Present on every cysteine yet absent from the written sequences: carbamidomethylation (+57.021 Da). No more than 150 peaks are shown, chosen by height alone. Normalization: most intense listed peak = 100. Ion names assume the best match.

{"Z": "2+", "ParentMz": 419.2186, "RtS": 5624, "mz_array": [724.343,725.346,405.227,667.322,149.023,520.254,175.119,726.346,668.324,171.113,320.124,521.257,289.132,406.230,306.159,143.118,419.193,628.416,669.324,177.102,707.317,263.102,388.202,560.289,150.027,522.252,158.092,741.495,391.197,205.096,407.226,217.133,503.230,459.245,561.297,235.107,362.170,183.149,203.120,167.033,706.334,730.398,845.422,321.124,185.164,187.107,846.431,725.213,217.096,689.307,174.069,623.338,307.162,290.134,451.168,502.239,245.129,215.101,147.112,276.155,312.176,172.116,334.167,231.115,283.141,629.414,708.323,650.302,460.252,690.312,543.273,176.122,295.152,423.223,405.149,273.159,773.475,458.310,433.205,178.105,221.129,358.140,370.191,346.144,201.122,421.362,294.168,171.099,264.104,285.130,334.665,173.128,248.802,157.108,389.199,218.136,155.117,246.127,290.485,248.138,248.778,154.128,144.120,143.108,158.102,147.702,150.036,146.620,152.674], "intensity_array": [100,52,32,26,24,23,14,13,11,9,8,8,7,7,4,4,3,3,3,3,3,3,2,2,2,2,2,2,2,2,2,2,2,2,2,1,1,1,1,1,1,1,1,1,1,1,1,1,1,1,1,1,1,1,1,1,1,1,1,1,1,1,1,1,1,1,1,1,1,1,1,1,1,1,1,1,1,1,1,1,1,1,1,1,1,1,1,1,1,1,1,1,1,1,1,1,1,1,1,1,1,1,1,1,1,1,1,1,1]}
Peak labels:
175.119 → y1
306.159 → y2
405.227 → y3
520.254 → y4
667.322 → y5
334.167 → y5(2+)
724.343 → y6
171.113 → b2
433.205 → b4
157.108 → y1-H2O
158.092 → y1-NH3
289.132 → y2-NH3
388.202 → y3-NH3
502.239 → y4-H2O
503.230 → y4-NH3
650.302 → y5-NH3
706.334 → y6-H2O
707.317 → y6-NH3
143.118 → a2
177.102 → internal-GF-CO
187.107 → internal-DV-CO
203.120 → internal-VM-CO
205.096 → internal-GF
215.101 → internal-DV
231.115 → internal-VM
235.107 → internal-FD-CO
263.102 → internal-FD
320.124 → internal-GFD
346.144 → internal-DVM
362.170 → internal-FDV
419.193 → internal-GFDV
144.120 → a2 iso1
172.116 → b2 iso1
176.122 → y1 iso1
178.105 → internal-GF-CO iso1
264.104 → internal-FD iso1
290.134 → y2-NH3 iso1
307.162 → y2 iso1
321.124 → internal-GFD iso1
334.665 → y5(2+) iso1
406.230 → y3 iso1
521.257 → y4 iso1
668.324 → y5 iso1
669.324 → y5 iso2
708.323 → y6-NH3 iso1
725.346 → y6 iso1
726.346 → y6 iso2
Sequence: IGFDVMR 99%
Modified residues: none | Formula: C37H60N10O10S | Calculated mass: 836.4215 Da | Precursor error: +1.4 ppm | Explained intensity: 83% | Backbone bonds with an ion: 6 of 6 | Protein match: Pseudouridylate synthase (B9G79_03090, A0A1Z3N574) | Protein positions: 211-217 | Precursor neutral mass: 836.423 Da | Stretches of unproven order: none

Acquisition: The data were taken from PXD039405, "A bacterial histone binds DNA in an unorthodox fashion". Recorded for this sample: organism: Bdellovibrio bacteriovorus; material: cells; extract: whole cell extract; method: Q Exactive, HCD, 120 min gradient. The enzyme used for digestion was trypsin. Dissociation method: HCD.